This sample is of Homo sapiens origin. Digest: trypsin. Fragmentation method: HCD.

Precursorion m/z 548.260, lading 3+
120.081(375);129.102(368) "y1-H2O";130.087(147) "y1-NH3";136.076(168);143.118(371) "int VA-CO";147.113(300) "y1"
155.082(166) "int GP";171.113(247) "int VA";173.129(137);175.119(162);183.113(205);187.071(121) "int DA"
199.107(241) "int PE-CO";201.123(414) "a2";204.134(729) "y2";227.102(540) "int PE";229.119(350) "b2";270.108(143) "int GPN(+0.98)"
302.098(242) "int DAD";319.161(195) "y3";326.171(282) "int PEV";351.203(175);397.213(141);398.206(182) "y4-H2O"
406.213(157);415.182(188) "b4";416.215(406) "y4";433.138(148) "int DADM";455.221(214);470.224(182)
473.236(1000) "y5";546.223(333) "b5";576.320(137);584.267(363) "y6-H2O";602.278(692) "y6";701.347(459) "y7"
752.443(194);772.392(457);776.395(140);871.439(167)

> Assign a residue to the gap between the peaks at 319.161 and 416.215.
Spacing 97.054 -> proline (P), residue mass 97.053.

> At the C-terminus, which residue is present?
Residue: lysine (K).

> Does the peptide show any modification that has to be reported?
Affirmative: deamidation on N14.

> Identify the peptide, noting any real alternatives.
1. LDADMPEVAVEGPN(+0.98)GK (confidence 99%)

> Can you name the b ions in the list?
b2, b4 and b5.